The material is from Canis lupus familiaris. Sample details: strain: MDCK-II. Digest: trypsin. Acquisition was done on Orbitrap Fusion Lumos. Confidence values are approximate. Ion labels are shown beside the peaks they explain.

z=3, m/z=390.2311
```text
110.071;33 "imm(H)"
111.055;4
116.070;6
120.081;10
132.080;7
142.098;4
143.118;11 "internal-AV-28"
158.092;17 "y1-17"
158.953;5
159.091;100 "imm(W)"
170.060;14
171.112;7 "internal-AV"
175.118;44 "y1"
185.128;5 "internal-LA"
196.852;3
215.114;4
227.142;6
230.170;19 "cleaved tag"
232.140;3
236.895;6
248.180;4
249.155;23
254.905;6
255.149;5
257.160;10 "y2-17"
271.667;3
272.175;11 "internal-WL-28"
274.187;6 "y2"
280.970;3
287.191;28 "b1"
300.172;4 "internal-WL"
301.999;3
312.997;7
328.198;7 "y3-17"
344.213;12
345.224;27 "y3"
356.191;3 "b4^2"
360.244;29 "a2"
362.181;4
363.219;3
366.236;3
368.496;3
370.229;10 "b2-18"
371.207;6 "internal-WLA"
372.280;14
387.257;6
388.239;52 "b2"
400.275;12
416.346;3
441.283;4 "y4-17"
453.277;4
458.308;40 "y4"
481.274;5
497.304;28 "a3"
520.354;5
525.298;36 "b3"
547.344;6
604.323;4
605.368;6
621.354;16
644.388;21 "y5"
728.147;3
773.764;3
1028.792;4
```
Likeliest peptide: [+229.1629]-GTHWLAVR (confidence 0.99)
Elemental formula: C51[13C]4H86N15[15N]O12 | Calculated monoisotopic mass: 1167.6716 Da | Intensity explained: 70% | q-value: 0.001